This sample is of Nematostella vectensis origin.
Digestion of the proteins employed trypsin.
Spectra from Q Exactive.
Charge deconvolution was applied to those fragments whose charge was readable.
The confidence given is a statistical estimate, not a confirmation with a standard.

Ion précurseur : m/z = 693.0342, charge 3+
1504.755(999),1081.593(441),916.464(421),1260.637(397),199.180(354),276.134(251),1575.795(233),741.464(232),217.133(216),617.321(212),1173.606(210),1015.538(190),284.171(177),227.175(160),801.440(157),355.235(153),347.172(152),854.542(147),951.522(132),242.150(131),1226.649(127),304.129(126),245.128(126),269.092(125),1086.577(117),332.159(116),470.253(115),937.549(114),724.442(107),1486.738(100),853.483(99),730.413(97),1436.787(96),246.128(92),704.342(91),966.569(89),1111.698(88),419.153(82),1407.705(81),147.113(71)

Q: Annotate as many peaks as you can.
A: y1 +K (147.113); y2 +H (284.171); y3 +W (470.253); y4 +F (617.321); y5 +I (730.413); y6 +A (801.440); y7 +D (916.464); y8 +V (1015.538); y9 +A (1086.577); y10 +S (1173.606); y11 +S (1260.637); y12 +F (1407.705); y13 +P (1504.755); y14 +A (1575.795); b2 +IL (227.175); b3 +Q (355.235); y13-18 (1486.738); a2 (199.180); PF-28 internal (217.133); LQ internal (242.150); PF internal (245.128); QF internal (276.134); PFS internal (332.159); QFA internal (347.172)

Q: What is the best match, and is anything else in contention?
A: ILQFAPFSSAVDAIFWHK, probability 99%

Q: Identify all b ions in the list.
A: b2 and b3.